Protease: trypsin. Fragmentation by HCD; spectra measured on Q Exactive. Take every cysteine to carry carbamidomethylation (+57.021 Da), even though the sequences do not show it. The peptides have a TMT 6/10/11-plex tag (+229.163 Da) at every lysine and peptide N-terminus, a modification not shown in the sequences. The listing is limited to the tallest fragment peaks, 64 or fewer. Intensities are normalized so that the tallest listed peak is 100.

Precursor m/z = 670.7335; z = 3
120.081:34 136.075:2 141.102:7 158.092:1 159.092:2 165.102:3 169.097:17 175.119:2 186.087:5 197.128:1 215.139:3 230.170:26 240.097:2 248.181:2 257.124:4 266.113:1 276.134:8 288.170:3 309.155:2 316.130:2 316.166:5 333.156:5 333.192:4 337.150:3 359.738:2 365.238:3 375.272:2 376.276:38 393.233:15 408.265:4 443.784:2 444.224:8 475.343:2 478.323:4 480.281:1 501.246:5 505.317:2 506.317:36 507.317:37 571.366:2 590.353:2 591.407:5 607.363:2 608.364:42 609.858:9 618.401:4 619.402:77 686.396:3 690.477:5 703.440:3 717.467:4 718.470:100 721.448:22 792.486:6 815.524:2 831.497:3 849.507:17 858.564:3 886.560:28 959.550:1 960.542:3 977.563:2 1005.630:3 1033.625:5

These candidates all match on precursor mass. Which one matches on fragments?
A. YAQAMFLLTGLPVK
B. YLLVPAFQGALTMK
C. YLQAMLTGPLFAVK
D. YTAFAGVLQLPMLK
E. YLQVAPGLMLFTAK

It is B, YLLVPAFQGALTMK.

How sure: very high
Labelled peaks:
| m/z | ion |
|---|---|
| 376.276 | y1 |
| 507.317 | y2 |
| 608.364 | y3 |
| 721.448 | y4 |
| 792.486 | y5 |
| 849.507 | y6 |
| 977.563 | y7 |
| 393.233 | b1 |
| 506.317 | b2 |
| 619.402 | b3 |
| 718.470 | b4 |
| 815.524 | b5 |
| 886.560 | b6 |
| 1033.625 | b7 |
| 590.353 | y3-H2O |
| 703.440 | y4-H2O |
| 831.497 | y6-H2O |
| 959.550 | y7-H2O |
| 960.542 | y7-NH3 |
| 480.281 | y7-H2O^2 |
| 365.238 | a1 |
| 478.323 | a2 |
| 591.407 | a3 |
| 690.477 | a4 |
| 858.564 | a6 |
| 1005.630 | a7 |
| 141.102 | int PA-CO |
| 158.092 | int QG-CO |
| 169.097 | int PA |
| 186.087 | int QG |
| 197.128 | int VP |
| 215.139 | int LT |
| 257.124 | int QGA |
| 276.134 | int FQ |
| 316.166 | int PAF |
| 333.156 | int FQG |
| 444.224 | int PAFQ |
| 501.246 | int PAFQG |
| 120.081 | Imm-F |
| 136.075 | Imm-Y |
| 230.170 | whole tag |